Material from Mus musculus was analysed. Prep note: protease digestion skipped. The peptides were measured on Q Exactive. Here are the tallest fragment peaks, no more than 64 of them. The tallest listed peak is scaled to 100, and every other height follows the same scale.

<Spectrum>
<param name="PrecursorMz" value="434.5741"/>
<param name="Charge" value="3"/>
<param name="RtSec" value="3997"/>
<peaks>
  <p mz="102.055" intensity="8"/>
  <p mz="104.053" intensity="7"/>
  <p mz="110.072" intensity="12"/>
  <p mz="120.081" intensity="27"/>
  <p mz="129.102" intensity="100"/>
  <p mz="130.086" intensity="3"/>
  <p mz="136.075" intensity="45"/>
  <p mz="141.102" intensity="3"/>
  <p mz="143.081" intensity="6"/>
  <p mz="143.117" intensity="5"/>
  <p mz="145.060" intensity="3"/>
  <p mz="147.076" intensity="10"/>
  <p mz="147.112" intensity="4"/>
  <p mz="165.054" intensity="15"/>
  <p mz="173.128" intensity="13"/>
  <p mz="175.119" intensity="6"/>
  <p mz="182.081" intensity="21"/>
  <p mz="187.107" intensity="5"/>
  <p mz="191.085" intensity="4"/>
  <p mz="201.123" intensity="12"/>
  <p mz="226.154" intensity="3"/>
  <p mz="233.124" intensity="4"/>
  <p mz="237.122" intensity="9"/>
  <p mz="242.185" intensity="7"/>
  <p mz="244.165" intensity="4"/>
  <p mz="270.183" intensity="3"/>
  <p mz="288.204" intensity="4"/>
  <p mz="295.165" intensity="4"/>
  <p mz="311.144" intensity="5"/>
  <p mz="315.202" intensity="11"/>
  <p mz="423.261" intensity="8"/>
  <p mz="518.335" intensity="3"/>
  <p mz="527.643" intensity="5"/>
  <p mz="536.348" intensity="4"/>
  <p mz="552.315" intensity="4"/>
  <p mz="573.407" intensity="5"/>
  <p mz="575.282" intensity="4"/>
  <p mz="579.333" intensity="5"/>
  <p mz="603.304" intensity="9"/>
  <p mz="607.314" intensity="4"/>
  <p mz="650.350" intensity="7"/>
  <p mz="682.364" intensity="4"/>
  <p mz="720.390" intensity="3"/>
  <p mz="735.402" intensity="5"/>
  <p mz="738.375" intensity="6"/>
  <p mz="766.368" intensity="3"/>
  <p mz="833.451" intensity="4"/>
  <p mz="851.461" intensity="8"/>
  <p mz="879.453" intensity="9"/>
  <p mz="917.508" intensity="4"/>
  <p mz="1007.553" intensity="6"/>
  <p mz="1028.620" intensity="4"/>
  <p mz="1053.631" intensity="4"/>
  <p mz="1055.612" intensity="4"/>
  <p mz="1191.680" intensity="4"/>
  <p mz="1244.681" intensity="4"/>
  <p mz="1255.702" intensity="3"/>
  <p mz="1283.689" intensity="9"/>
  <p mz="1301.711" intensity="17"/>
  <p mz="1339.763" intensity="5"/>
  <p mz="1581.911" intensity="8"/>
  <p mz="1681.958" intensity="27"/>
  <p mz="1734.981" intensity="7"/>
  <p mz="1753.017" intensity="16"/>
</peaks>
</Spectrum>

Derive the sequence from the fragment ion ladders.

The precursor at m/z 434.5741 with charge 3+ has a neutral mass of 1300.700 Da.

y ladder as read from the C-terminus, with water plus a proton (19.018) as the base:
y1 182.081: +163.063 = Y
y2 295.165: +113.084 = L/I
y3 423.261: +128.096 = K
y4 536.348: +113.087 = L/I
y 1244.681: +708.333 = a stretch that the mass alone does not identify
From: last y ion; to: whole peptide (MH+); difference: 57.03 = G

b ladder (N-terminus first), start = proton (1.007):
b2 145.060: +144.053 = a mass that would fit G + S
b 603.304: +458.244 = a stretch that the mass alone does not identify
b 766.368: +163.064 = Y
b 879.453: +113.085 = L/I
b 1007.553: +128.100 = K
End of the b ladder to MH+ - H2O: 276.14 = a mass that would fit L/I + Y

The complement of y 1244.681 lies 87.03 from b 145.060: S

Result: GS{458.244}YLKLY, incomplete where a mass is shown. Any L could be I.

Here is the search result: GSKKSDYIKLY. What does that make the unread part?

458.244: KKSD, 458.249 by calculation
Peptide mass: 1300.703 Da (calculated).

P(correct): 99%
Explained peaks: imm Y at 136.075, b2 at 145.060, y1 at 182.081, y2 at 295.165, y3 at 423.261, y4-H2O at 518.335, y4 at 536.348, b10-NH3++ at 552.315, y9++ at 579.333, b6 at 603.304, a7 at 738.375, b7 at 766.368, a8 at 851.461, b8 at 879.453, b9 at 1007.553, y10 at 1244.681, prec at 1301.711